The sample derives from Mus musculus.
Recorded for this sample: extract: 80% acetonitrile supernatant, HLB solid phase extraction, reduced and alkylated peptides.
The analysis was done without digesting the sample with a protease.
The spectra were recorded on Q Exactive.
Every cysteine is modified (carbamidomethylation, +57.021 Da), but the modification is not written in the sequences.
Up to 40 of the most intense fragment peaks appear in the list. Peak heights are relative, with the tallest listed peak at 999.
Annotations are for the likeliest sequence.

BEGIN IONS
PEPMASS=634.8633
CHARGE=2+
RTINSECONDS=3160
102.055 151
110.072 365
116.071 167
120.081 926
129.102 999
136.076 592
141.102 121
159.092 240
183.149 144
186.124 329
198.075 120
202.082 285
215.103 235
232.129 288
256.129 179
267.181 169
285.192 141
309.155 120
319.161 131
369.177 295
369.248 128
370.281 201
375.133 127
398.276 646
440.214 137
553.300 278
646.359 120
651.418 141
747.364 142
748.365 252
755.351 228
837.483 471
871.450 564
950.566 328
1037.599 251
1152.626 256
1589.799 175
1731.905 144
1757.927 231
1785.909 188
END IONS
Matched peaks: [(232.129, "y2 +NV"), (319.161, "y3 +S"), (871.450, "y9"), (186.124, "b2 +GK"), (285.192, "b3 +V"), (398.276, "b4 +L"), (651.418, "b7 +PGV"), (837.483, "b9 +DA"), (950.566, "b10 +L"), (1037.599, "b11 +S"), (215.103, "y2-NH3"), (267.181, "b3-H2O"), (370.281, "a4"), (369.177, "internal PGVD"), (440.214, "internal PGVDA"), (553.300, "internal PGVDAL")]
Assignment: GKVLPGVDALSNV
P(correct): 0.99
Elemental formula: C56H97N15O18; Theoretical neutral mass: 1267.7136 Da; Mass error: -1.2 ppm; Matched intensity: 42%; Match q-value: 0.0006; From protein: Phosphoglycerate kinase 1 (Pgk1, P09411); Protein's organism: Mus musculus; Precursor neutral mass: 1267.712 Da; Residues the ladder does not order: G1-K2, P5-V7, D8-A9, N12-V13